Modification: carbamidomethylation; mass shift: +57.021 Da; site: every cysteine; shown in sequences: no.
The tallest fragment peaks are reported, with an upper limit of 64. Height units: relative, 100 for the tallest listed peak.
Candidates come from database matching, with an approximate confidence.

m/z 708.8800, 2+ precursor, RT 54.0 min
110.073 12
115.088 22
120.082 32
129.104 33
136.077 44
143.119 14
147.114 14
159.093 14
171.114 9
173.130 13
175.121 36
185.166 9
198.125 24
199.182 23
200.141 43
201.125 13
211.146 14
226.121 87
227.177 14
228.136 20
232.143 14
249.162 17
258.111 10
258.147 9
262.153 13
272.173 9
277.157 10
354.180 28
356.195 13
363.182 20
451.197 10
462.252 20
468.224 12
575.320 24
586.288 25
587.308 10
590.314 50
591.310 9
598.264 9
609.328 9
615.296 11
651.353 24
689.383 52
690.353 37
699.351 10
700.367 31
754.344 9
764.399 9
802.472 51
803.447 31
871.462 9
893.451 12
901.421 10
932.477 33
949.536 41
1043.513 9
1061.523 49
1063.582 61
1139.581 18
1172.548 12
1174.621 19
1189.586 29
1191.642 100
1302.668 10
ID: PQQNFLVQVMGR
Confidence in the match: very strong
Not ruled out: none found
PTMs: none
Matched intensity: 52%
Bonds covered: 10 of 11
Annotation: 120.082: imm. F, 175.121: y1, 198.125: a2, 200.141: VQ-CO internal, 226.121: b2, 228.136: VQ internal, 232.143: y2, 354.180: b3, 363.182: y3, 451.197: b4-NH3, 462.252: y4, 468.224: b4, 590.314: y5, 598.264: b5-NH3, 615.296: b5, 689.383: y6, 700.367: p-NH3++, 802.472: y7, 949.536: y8, 1063.582: y9, 1174.621: y10-NH3, 1191.642: y10, 1302.668: y11-NH3

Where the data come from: Sample species: Homo sapiens. Peptides were fragmented with HCD.